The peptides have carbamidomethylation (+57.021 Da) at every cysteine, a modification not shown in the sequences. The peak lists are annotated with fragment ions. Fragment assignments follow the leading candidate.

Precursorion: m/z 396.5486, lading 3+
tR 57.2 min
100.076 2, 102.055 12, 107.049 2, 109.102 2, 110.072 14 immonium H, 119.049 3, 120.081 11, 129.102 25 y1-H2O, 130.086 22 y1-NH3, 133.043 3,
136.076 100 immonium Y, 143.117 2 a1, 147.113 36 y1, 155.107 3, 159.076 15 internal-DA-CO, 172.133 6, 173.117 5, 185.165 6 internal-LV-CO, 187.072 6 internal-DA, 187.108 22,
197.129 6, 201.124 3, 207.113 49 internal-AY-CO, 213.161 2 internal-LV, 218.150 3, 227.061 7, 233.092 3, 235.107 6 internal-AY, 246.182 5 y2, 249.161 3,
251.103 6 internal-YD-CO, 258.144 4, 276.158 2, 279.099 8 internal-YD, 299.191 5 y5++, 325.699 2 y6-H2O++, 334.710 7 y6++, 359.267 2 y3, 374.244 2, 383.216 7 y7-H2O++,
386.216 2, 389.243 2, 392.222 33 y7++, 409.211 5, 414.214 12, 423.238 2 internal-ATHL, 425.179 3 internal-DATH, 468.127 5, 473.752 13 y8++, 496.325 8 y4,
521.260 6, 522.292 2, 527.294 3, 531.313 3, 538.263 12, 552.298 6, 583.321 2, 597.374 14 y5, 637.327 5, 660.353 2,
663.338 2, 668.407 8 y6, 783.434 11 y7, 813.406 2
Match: [+42.0106]-KAYDATHLVK - 70%; or K[+42.0106]AYDATHLVK - 15%
The doubt is over which residue is modified.
Observed mass: 1186.624 Da

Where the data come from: Sampled organism(s): Homo sapiens. Fragmentation | HCD.